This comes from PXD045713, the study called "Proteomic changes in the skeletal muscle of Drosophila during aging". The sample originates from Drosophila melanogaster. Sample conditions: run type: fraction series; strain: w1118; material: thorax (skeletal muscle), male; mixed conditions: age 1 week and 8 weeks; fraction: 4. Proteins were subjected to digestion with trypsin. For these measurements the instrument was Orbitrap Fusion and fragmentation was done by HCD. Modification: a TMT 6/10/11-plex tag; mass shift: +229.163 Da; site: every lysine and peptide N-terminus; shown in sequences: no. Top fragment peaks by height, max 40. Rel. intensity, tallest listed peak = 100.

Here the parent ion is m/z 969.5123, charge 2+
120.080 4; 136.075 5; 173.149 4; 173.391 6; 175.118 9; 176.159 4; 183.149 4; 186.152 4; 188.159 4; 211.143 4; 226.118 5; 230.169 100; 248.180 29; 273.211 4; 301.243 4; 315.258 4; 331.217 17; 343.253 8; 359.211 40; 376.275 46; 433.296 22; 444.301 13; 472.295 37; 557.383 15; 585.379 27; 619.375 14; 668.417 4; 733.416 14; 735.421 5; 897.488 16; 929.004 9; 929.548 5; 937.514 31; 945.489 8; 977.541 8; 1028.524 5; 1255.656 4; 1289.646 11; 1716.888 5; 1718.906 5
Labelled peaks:
376.275: y1 +K
433.296: y2 +G
619.375: y3 +W
733.416: y4 +N
359.211: b1 +E
472.295: b2 +L
585.379: b3 +I
945.489: b6 +MND
1289.646: y9-CH4SO
1028.524: b7-CH4SO
1255.656: b9-CH4SO
331.217: a1
444.301: a2
557.383: a3
937.514: parent-CH4SO++
230.169: tag ion
Call: ELIMNDM[Oxidation]LNWGK, 0.60; else ELIM[Oxidation]NDMLNWGK, 0.40
Precursor neutral mass: 1937.010 Da